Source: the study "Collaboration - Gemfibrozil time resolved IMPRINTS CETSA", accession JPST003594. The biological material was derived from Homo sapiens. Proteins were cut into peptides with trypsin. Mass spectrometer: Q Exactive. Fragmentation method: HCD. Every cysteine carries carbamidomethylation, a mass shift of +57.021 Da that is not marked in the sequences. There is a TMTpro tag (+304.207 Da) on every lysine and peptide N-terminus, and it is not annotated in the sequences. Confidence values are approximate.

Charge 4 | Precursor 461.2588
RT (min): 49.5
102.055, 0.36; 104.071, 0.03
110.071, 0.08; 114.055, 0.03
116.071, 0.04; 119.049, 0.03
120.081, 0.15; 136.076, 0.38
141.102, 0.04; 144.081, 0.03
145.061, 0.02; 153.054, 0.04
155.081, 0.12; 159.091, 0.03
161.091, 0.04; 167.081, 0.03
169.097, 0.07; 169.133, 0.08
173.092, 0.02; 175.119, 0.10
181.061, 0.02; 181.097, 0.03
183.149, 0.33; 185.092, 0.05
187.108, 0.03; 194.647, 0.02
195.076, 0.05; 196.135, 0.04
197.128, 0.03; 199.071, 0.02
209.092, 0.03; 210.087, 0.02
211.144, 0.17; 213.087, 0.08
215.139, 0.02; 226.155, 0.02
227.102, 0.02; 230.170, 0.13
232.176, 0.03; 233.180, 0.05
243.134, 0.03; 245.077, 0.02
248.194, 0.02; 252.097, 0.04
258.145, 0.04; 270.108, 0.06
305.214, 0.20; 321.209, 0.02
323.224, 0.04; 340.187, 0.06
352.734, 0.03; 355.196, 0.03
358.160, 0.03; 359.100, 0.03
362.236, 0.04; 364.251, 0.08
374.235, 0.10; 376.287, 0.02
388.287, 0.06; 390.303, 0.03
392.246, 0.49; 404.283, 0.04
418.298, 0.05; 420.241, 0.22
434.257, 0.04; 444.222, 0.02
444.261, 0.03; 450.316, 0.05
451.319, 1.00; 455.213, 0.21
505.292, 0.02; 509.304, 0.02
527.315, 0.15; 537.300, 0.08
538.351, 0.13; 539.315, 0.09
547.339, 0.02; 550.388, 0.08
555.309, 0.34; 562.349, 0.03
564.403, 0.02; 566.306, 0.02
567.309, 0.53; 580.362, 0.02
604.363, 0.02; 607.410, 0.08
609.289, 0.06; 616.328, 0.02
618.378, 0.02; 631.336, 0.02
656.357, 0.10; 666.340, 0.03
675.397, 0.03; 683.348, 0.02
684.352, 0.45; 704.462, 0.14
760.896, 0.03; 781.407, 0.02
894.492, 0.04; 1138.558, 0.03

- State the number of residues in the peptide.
  The peptide is 11 residues long.

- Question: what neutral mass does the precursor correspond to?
  The m/z less the proton mass (1.00728), all multiplied by 4, is 1841.006 Da.

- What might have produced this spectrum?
  SYEPLEDPGVK
Posterior probability: 0.99

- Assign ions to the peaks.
  y1 (451.319) | y2 (550.388) | y3 (607.410) | y4 (704.462) | y4(2+) (352.734) | b1 (392.246) | b2 (555.309) | b3 (684.352) | b4 (781.407) | b5 (894.492) | b7 (1138.558) | b2-18 (537.300) | b3-18 (666.340) | a1 (364.251) | a2 (527.315) | a3 (656.357) | int PG (155.081) | int PL-28 (183.149) | int DP-28 (185.092) | int EP-18 (209.092) | int PL (211.144) | int DP (213.087) | int LE-28 (215.139) | int EP (227.102) | int LE (243.134) | int ED (245.077) | int DPG (270.108) | int EPL (340.187) | int LED (358.160) | int PLED (455.213) | int PLEDPG (609.289) | imm. E (102.055) | imm. Y (136.076) | tag ion (305.214)

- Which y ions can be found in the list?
  y1, y2, y3 and y4.